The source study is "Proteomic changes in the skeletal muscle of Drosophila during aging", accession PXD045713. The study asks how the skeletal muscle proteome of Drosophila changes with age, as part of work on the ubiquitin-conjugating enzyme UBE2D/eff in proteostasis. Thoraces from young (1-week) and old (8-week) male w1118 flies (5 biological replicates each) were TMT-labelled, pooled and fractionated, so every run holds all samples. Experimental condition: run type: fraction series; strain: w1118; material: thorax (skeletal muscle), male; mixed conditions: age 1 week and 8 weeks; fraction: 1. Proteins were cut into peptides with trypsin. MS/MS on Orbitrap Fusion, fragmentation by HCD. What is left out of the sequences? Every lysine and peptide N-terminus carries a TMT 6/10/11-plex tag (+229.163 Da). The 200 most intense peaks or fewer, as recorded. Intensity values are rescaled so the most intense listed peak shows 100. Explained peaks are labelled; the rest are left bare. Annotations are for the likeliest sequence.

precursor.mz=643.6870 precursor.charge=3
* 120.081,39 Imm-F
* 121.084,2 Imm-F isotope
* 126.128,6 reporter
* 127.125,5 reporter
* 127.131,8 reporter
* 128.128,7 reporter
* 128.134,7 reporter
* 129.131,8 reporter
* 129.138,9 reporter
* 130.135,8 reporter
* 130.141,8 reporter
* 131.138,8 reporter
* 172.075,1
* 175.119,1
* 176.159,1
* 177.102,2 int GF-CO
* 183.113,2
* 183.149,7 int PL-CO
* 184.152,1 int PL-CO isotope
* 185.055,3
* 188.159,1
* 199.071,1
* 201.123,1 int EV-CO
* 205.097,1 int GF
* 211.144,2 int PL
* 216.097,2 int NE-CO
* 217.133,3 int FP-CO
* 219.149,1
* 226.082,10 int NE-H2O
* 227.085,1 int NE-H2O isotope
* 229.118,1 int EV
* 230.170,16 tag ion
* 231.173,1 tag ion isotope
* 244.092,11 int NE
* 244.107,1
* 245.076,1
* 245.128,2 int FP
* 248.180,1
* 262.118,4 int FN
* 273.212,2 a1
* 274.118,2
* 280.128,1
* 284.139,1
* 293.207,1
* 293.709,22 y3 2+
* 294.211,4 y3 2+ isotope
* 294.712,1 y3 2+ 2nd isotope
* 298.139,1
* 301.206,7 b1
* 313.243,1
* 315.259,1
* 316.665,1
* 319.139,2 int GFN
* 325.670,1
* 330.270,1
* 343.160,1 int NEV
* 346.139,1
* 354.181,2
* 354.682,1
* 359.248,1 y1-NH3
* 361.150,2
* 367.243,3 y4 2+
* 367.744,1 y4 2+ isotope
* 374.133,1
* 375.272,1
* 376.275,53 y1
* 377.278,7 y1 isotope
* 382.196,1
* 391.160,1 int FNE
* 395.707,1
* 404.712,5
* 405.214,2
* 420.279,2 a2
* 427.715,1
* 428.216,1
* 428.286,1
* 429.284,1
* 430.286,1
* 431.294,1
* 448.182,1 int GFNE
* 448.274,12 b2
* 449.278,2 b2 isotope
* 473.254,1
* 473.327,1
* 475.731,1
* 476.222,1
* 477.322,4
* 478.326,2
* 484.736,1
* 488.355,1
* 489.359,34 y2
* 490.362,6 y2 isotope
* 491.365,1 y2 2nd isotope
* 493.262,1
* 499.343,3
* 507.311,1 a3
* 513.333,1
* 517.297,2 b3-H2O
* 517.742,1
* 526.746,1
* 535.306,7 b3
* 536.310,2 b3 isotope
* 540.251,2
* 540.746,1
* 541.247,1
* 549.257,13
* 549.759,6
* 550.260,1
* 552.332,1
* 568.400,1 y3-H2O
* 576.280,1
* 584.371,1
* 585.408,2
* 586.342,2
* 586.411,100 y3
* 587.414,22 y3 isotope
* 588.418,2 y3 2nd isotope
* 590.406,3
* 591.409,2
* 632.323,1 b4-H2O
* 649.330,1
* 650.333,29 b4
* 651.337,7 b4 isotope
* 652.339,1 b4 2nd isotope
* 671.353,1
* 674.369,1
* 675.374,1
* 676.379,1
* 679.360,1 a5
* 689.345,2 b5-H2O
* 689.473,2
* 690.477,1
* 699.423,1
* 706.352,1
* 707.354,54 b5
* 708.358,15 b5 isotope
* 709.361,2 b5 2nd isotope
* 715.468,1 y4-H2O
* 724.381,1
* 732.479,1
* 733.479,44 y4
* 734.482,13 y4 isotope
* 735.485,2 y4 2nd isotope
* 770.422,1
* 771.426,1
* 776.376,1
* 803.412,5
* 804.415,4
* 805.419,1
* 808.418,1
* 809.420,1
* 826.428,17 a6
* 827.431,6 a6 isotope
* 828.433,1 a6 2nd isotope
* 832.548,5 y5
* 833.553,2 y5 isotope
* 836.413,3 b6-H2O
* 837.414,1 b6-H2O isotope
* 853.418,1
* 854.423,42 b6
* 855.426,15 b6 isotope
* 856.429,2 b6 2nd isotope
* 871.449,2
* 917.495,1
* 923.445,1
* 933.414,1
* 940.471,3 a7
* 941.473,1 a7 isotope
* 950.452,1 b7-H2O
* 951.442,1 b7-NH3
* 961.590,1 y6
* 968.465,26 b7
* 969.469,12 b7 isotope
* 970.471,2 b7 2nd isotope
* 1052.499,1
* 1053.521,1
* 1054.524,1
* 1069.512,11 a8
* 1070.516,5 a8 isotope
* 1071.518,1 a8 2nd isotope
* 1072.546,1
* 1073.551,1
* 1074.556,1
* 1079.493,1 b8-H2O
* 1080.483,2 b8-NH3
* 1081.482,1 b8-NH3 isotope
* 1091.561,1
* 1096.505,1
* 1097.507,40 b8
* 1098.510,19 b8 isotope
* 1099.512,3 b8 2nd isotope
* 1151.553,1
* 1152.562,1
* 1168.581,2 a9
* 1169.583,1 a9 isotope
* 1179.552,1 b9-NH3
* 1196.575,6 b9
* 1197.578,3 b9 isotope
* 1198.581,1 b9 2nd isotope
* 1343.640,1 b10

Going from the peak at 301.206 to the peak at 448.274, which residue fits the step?
They sit 147.068 apart, and that matches phenylalanine (F) (residue mass 147.068).

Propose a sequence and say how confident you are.
AFSDGFNEVFPLK
Confidence: near certain, 99%

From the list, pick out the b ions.
b1, b2, b3, b4, b5, b6, b7, b8, b9 and b10.

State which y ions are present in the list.
y1, y2, y3, y4, y5 and y6.

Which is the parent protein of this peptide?
E3 ubiquitin-protein ligase Ufd4 (Ufd4, Q9VL06), residues 2581 to 2593.